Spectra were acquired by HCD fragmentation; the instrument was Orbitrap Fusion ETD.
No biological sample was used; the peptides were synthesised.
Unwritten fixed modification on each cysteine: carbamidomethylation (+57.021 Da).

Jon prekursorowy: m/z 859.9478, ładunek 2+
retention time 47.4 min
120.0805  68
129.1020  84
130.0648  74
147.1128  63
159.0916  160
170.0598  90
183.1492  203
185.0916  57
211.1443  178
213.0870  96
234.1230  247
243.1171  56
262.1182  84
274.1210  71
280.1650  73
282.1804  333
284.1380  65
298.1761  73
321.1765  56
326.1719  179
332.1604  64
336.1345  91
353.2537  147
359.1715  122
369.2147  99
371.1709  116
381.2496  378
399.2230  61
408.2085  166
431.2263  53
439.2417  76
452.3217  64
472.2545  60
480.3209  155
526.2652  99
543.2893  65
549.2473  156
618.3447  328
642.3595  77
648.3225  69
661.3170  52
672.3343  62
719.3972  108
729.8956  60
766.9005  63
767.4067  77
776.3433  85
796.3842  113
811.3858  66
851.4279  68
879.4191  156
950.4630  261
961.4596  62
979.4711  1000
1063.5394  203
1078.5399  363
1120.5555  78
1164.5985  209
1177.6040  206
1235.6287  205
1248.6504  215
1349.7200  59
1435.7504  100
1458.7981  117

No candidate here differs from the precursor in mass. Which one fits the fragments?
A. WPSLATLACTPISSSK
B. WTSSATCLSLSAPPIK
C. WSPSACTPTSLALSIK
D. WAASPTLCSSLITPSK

Option A. For the b and y ions, the match counts are 14 for A, 3 for B, 4 for C and 2 for D.

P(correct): 90%
Fragment assignments: 129.1020 = y1-H2O, 147.1128 = y1, 159.0916 = immonium W, 280.1650 = PSL-H2O internal, 284.1380 = b2, 298.1761 = PSL internal, 321.1765 = y3, 369.2147 = PSLA internal, 371.1709 = b3, 399.2230 = TPIS internal, 408.2085 = y4, 618.3447 = y6, 719.3972 = y7, 766.9005 = y15++, 767.4067 = y15++ isotope, 851.4279 = parent-NH3++, 879.4191 = y8, 950.4630 = y9, 1063.5394 = y10, 1164.5985 = y11, 1235.6287 = y12, 1435.7504 = y14